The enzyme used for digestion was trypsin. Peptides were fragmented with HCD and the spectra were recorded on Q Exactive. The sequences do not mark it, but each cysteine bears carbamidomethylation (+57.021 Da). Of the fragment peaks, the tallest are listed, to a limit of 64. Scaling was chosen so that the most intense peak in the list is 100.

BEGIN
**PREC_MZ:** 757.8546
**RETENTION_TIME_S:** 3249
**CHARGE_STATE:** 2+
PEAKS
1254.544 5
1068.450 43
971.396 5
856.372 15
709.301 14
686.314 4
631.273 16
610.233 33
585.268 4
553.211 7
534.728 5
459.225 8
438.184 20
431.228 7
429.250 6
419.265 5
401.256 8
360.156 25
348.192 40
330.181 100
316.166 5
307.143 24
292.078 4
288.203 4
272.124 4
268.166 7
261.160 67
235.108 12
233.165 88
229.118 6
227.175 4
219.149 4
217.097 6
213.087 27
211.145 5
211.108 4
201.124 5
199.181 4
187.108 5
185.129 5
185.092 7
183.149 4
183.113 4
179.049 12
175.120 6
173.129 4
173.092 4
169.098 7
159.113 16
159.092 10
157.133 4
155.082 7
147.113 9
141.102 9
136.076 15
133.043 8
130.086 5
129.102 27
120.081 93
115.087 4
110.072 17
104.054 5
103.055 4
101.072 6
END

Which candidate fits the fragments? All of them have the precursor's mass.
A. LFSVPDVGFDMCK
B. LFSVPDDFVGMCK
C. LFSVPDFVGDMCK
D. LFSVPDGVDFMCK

C, that is, LFSVPDFVGDMCK. Matches (b and y ions) = 11 for A, 10 for B, 13 for C and 10 for D.

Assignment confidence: 99%
Explained peaks: {"147.113": "y1", "307.143": "y2", "438.184": "y3", "553.211": "y4", "610.233": "y5", "709.301": "y6", "856.372": "y7", "971.396": "y8", "1068.450": "y9", "534.728": "y9++", "1254.544": "y11", "261.160": "b2", "348.192": "b3", "129.102": "y1-H2O", "130.086": "y1-NH3", "330.181": "b3-H2O", "429.250": "b4-H2O", "233.165": "a2", "159.113": "int(SV-CO)", "169.098": "int(SV-H2O)", "185.092": "int(PD-CO)", "187.108": "int(SV)", "213.087": "int(PD)", "217.097": "int(FS-H2O)", "235.108": "int(FS)", "272.124": "int(VGD)", "292.078": "int(MC)", "360.156": "int(PDF)", "431.228": "int(FSVP)", "459.225": "int(VPDF)", "631.273": "int(PDFVGD)", "104.054": "immonium M", "120.081": "immonium F", "133.043": "immonium C(cam)"}